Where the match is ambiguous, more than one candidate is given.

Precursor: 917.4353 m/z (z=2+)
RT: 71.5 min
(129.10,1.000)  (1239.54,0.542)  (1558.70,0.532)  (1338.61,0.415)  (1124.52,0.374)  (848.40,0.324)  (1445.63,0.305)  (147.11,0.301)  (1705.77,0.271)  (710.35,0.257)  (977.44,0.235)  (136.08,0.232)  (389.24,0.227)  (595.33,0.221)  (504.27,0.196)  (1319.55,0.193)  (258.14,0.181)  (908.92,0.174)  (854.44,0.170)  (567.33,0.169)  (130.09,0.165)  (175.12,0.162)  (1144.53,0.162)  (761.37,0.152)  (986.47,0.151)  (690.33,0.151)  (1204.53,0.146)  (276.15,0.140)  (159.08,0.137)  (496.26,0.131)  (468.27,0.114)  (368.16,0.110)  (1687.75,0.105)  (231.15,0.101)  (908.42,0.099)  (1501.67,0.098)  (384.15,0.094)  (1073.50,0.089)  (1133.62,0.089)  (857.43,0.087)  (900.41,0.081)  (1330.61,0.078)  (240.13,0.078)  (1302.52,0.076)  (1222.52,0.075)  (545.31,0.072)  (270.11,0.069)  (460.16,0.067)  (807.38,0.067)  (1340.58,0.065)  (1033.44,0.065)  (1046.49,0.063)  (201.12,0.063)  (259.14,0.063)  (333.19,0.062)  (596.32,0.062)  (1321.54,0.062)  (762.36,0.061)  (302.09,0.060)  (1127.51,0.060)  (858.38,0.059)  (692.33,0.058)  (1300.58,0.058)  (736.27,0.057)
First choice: KFGYVDFESAE(cam)DLEK
Probability: 0.90
Formula: C83H120N18O29 | Calculated mass: 1832.8469 Da | Precursor mass error: +5.0 ppm | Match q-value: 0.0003 | Species: Homo sapiens | Precursor neutral mass: 1832.856 Da | Residues the ladder does not order: F2-G3
Peak annotations: y1 +K 147.11, y2 +E 276.15, y3 +L 389.24, y4 +D 504.27, y5 +E(cam) 690.33, y6 +A 761.37, y7 +S 848.40, y8 +E 977.44, y9 +F 1124.52, y10 +D 1239.54, y11 +V 1338.61, y12 +Y 1501.67, y14 +FG 1705.77, b3 +KFG 333.19, b4 +Y 496.26, b5 +V 595.33, b6 +D 710.35, b7 +F 857.43, b8 +E 986.47, b9 +S 1073.50, b10 +A 1144.53, b11 +E(cam) 1330.61, b12 +D 1445.63, b13 +L 1558.70, b14 +E 1687.75, y1-H2O 129.10, y1-NH3 130.09, y2-H2O 258.14, y10-NH3 1222.52, b2-NH3 259.14, b10-NH3 1127.51, a5 567.33, parent-H2O(2+) 908.42, parent-NH3(2+) 908.92, internal-SA 159.08, internal-FGY 368.16, imm. Y 136.08

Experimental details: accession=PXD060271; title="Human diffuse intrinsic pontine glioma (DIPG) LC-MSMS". The sample was taken from Homo sapiens. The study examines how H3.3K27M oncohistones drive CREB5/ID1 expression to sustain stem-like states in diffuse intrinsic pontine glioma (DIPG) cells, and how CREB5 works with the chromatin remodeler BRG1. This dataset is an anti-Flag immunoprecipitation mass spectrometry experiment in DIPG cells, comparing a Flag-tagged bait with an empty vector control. Sample conditions: material: cells; extract: anti-Flag immunoprecipitation. Enzyme: trypsin. Data were collected with HCD fragmentation on Q Exactive HF.